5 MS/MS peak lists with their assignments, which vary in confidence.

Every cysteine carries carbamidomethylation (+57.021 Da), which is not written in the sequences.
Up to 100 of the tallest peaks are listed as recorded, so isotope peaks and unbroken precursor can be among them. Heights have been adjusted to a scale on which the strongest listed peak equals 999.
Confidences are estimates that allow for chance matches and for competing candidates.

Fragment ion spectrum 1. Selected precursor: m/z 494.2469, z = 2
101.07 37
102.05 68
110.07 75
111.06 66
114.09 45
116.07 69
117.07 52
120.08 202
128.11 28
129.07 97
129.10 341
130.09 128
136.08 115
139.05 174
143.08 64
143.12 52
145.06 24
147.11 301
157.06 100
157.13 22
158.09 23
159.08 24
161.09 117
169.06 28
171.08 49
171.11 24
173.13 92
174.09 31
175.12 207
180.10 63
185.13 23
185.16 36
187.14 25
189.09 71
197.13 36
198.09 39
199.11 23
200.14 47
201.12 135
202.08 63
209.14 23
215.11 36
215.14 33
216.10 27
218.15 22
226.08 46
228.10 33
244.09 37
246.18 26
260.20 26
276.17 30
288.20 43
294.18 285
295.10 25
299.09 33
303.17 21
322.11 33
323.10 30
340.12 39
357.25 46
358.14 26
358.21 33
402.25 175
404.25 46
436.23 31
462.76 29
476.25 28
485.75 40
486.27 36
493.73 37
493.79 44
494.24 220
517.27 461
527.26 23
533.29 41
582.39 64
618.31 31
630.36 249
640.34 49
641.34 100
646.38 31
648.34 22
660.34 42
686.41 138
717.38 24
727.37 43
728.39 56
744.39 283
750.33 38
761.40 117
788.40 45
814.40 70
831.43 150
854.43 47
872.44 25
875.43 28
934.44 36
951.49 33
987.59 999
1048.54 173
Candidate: [Acetyl]-GGSNIDNIR (very likely)
Modified residues: acetylation on the N-terminus
Matched intensity: 27%
Bonds covered: 7 of 8
Residues the ladder does not order: G1-G2
Identified fragments: y1 175.12 | y2 288.20 | y3 402.25 | y4 517.27 | y5 630.36 | y6 744.39 | y7 831.43 | b2 157.06 | b3 244.09 | b4 358.14 | y1-NH3 158.09 | y6-NH3 727.37 | y7-NH3 814.40 | b2-H2O 139.05 | b3-H2O 226.08 | b4-H2O 340.12 | a2 129.07 | a3 216.10

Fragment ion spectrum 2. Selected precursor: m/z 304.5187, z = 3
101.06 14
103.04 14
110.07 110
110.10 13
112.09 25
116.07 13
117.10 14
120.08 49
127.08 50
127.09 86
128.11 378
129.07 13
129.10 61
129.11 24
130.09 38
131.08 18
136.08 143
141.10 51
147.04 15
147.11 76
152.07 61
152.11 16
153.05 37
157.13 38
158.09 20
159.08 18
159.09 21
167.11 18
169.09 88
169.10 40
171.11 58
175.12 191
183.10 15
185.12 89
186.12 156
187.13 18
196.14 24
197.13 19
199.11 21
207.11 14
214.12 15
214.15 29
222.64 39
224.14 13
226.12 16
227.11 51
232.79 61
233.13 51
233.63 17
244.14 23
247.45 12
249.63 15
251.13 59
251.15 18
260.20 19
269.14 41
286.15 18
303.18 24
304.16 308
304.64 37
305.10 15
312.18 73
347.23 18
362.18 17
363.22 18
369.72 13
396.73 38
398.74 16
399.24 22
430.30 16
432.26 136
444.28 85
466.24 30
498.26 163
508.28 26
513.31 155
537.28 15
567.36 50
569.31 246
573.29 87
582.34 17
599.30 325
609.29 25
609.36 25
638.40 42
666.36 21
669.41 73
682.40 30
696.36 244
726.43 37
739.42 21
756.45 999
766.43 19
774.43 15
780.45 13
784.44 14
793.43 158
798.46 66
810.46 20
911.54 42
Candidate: [Acetyl]-LSRPLQR (toss-up)
Identified fragments: y1 175.12 | y4 513.31 | y5 669.41 | y6 756.45 | b3 399.24 | y1-NH3 158.09 | y2-NH3 286.15 | y6-NH3 739.42 | y6-H2O 2+ 369.72 | a1 128.11 | prec 911.54 | imm. R-NH3 112.09 | a1 13C 129.11

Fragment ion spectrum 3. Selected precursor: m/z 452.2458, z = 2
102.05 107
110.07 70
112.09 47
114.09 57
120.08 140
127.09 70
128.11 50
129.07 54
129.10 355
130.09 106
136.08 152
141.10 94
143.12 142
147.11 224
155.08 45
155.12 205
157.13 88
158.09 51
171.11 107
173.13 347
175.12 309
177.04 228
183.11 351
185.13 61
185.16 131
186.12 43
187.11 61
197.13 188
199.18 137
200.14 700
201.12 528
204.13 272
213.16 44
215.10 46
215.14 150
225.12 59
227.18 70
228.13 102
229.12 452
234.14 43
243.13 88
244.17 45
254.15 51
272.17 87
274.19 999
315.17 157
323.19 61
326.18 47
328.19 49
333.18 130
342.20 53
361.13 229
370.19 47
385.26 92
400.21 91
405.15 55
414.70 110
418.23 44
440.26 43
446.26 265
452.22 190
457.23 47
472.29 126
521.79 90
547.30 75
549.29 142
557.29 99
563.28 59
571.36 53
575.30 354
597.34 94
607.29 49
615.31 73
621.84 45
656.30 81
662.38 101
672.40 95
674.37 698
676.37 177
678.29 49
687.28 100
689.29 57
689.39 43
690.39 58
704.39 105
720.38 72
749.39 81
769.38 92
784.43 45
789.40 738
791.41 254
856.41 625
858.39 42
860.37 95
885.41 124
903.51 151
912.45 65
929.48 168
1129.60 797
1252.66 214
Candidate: LDVELEGK via the M+1 peak (near certain)
Modified residues: none
Matched intensity: 30%
Bonds covered: 7 of 7
Residues the ladder does not order: none
Identified fragments: y1 147.11 | y2 204.13 | y3 333.18 | y4 446.26 | y5 575.30 | y6 674.37 | y7 789.40 | b2 229.12 | b3 328.19 | b4 457.23 | y1-H2O 129.10 | y1-NH3 130.09 | y2-H2O 186.12 | y2-NH3 187.11 | y3-H2O 315.17 | y5-H2O 557.29 | a2 201.12 | VEL internal 342.20 | imm. E 102.05

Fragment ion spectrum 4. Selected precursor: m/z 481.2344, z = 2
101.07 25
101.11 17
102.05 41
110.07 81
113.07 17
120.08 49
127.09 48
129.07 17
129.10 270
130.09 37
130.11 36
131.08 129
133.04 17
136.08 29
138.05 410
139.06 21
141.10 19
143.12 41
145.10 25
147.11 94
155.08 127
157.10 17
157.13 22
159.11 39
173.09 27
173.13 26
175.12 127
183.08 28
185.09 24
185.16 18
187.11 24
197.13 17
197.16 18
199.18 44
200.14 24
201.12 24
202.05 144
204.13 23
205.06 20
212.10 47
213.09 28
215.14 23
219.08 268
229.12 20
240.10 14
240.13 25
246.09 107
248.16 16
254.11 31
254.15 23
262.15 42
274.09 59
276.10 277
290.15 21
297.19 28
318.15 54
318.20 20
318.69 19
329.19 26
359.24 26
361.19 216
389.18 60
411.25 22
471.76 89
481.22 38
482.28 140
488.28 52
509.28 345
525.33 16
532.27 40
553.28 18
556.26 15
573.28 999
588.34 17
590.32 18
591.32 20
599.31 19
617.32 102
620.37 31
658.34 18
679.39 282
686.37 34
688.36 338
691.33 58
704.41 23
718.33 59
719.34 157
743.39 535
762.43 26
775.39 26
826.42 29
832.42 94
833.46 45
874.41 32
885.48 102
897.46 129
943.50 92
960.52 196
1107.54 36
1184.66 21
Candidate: AM[Oxidation]GIPM[Oxidation]GPR (toss-up)
Identified fragments: y1 175.12 | y3 329.19 | y5 573.28 | y6 686.37 | y7 743.39 | b2 219.08 | b3 276.10 | b4 389.18 | y5-CH4SO 509.28 | y5-NH3 556.26 | y7-CH4SO 679.39 | y8-CH4SO 826.42 | b2-CH4SO 155.08 | b3-CH4SO 212.10 | a4 361.19 | M[Oxidation]GI internal 318.15

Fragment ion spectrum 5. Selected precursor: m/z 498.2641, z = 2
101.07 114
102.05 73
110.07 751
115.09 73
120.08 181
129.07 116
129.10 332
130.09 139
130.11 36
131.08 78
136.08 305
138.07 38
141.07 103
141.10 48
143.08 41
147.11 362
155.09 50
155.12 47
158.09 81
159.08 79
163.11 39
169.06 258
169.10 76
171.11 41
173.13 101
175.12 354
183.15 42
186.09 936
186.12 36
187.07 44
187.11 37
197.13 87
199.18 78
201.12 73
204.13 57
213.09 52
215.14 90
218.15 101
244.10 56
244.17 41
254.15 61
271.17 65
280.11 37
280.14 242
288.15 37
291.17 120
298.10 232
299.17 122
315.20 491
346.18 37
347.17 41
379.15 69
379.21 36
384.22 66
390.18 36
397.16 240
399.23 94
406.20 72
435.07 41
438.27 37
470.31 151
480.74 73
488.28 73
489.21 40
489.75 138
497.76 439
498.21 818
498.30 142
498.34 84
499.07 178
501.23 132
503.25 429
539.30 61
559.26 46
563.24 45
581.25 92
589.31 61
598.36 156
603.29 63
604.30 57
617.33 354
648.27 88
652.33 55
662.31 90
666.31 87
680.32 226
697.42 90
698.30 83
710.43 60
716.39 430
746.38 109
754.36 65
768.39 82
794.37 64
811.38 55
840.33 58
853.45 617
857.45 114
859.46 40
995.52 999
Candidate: HCVPSVPAK via the M+1 peak (near certain)
Modified residues: only the fixed ones
Matched intensity: 29%
Bonds covered: 7 of 8
Residues the ladder does not order: P4-S5
Identified fragments: y1 147.11 | y2 218.15 | y3 315.20 | y6 598.36 | y7 697.42 | y8 857.45 | b2 298.10 | b3 397.16 | b5 581.25 | b6 680.32 | y1-H2O 129.10 | y1-NH3 130.09 | y2-NH3 201.12 | y6-NH3 2+ 291.17 | b3-H2O 379.15 | b5-H2O 563.24 | b6-H2O 662.31 | a6 652.33 | prec 2+ 497.76 | imm. H 110.07 | y1-H2O 13C 130.11

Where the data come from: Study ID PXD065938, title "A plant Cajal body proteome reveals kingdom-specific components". The sample analysed here came from Nicotiana benthamiana. Formaldehyde-fixed leaves; FANS then FAPS of CoilinA-GFP particles, ultracentrifugation; or TurboID biotin labelling with streptavidin enrichment. SDS-PAGE in-gel digestion, C18 StageTips; nanoLC-MS/MS on Exploris 480 (top20 HCD) or Q Exactive HF (top7). The enzyme used for digestion was trypsin. Note that fragments of known charge are reported as if singly charged.